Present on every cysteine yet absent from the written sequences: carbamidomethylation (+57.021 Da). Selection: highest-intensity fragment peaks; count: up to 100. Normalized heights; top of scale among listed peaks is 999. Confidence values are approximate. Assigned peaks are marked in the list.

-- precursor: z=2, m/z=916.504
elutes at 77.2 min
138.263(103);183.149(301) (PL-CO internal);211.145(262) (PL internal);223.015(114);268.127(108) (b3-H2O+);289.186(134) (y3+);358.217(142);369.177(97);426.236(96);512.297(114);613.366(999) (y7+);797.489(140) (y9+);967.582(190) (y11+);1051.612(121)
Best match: TSPLFATM(+15.99)GIALPGGIAAK, tentative

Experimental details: The study covers Streptococcus pneumoniae TIGR4 and Streptococcus pneumoniae D39. Recorded for this sample: strain: D39; genotype: wild type; material: cell lysate; extract: size-exclusion fractions 4-5, >10 kDa, SDS-PAGE band. The digest was prepared with trypsin. Acquisition instrument: Q Exactive HF.